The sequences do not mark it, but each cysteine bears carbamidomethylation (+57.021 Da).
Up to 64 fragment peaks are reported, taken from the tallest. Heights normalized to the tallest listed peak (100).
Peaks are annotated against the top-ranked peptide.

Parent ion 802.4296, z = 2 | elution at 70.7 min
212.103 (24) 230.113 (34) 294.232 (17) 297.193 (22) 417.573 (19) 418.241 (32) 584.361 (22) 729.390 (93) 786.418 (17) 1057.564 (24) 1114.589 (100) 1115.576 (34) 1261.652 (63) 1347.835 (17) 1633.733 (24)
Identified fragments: 212.103 b3-H2O, 230.113 b3, 418.241 y4, 729.390 y7, 1057.564 y10, 1114.589 y11, 1261.652 y12
Top hit: AASIFGGAK(+72.02)PVDTAAR (toss-up)
Neutral mass: 1602.845 Da

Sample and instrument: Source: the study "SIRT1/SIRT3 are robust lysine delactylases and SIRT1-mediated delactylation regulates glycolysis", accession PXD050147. Organism(s): Homo sapiens. Conditions of this sample: strain: HepG2; material: cells; health: hepatoblastoma; genotype: SIRT1 knockout; extract: lysine lactylation peptide enrichment (pan anti-Kla). The protein sample was treated with trypsin for digestion. Measured on Q Exactive HF (HCD).